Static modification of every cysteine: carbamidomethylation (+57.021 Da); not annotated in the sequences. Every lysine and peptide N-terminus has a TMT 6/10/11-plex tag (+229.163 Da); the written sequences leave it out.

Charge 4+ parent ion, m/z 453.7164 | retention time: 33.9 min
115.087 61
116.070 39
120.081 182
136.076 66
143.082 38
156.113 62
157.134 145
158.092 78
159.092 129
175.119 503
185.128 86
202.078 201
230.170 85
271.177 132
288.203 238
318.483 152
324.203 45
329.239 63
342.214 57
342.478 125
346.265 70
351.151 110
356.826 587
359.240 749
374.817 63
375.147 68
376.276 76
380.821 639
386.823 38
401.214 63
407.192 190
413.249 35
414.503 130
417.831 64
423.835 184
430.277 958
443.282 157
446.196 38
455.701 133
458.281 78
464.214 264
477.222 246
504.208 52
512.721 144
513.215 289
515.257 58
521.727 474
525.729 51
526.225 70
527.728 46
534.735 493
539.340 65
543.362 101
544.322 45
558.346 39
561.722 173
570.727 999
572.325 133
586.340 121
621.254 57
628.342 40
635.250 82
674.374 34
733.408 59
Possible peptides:
1. VNEWNDDELAAIR and a calcium ion in place of two protons (+37.947 Da), position not fixed by the fragments, 90%
Measured neutral mass: 1810.836 Da
Peak identities:
ion	m/z
y1-17	158.09
immonium W	159.09
y1	175.12
intact tag	230.17
y2-17	271.18
y2	288.20
b1	329.24
y3-17	342.21
y3	359.24
y4-17	413.25
y4	430.28
b2	443.28
y9^2+	527.73
y5	543.36
b3	572.33

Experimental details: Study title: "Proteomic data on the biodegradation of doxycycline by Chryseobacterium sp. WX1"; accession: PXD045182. The sample material stems from Chryseobacterium sp. P567. The enzyme used for digestion was trypsin. The mass spectrometer used was Orbitrap Exploris 480, with HCD as the fragmentation method.